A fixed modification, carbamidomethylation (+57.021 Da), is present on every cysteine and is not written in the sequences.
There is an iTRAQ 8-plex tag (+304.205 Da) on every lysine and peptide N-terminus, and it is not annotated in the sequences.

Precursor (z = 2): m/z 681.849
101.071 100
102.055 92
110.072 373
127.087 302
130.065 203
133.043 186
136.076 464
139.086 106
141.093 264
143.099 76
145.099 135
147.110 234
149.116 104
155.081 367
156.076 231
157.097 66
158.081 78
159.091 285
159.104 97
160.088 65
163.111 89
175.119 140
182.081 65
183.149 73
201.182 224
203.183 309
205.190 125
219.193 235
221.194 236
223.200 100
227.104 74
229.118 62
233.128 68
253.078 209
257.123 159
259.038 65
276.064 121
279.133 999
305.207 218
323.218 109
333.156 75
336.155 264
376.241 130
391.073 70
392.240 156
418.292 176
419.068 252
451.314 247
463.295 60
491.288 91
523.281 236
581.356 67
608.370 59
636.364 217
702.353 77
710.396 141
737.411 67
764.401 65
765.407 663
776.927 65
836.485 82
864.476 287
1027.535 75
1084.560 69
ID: SMIEVYGPY, 99%
Modifications: only the fixed ones; Chemical formula: C56[13C]7H95N12[15N]O18S; Theoretical neutral mass: 1361.6844 Da; Share of listed intensity explained: 34%; Bond coverage: 8 of 8; Termini: one end was not made by the enzyme; Stretches of unproven order: none
Annotated peaks: 102.055 = immonium E; 136.076 = immonium Y; 182.081 = y1; 279.133 = y2; 336.155 = y3; 392.240 = b1; 523.281 = b2; 608.370 = a3; 636.364 = b3; 737.411 = a4; 765.407 = b4; 836.485 = a5; 864.476 = b5; 1027.535 = b6; 1084.560 = b7

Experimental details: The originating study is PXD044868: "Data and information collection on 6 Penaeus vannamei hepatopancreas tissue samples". Sample organism: Penaeus vannamei. Recorded for this sample: material: hepatopancreas; treatment: white spot syndrome virus infection; time: 12 h post infection. Digest: trypsin. Acquisition instrument: Q Exactive HF.